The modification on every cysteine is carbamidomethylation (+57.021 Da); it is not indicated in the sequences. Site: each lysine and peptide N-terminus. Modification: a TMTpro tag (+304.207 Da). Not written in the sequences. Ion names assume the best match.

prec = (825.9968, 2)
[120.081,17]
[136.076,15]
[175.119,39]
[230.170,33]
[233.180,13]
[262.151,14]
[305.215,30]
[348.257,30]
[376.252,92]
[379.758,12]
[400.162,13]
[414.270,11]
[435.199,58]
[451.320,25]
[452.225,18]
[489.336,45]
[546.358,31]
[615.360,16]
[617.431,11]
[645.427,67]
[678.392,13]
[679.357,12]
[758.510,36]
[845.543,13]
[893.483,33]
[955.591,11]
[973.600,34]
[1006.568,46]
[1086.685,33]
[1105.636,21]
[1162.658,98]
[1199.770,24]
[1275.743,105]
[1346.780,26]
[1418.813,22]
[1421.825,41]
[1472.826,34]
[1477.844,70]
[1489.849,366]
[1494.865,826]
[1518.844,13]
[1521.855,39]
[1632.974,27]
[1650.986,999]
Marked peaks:
175.12 y1
262.15 y2
305.22 cleaved tag
348.26 a1
376.25 b1
435.20 y3-NH3
452.23 y3
489.34 b2
546.36 b3
617.43 a4
645.43 b4
678.39 y5
758.51 b5
845.54 b6
893.48 y7
955.59 b7-H2O
973.60 b7
1006.57 y8
1086.69 b8
1105.64 y9
1162.66 y10
1199.77 b9
1275.74 y11
1650.99 p
Matches: {"ALGVLSQLIW(+3.99)SR": "good, 90%"}
Elemental formula: C69[13C]7H128N18[15N]2O20; Calculated mass: 1649.9789 Da; Precursor mass error: +0.1 ppm; Intensity explained: 54%; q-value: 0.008; Protein match: Citrate synthase (CS, A0A9F2Q3X3); Residues: 432-443; Observed mass: 1649.979 Da; Order not shown by the fragments: none

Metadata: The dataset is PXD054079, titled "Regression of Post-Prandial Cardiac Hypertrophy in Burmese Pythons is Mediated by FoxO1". This one is from Python bivittatus. Experimental condition: material: heart ventricle tissue; mixed: pooled feeding timepoints (TMT multiplex). The protein sample was treated with trypsin for digestion. The mass spectrometer used for acquisition was Q Exactive HF-X. Fragment peaks have been charge-reduced to 1+ wherever their charge could be determined.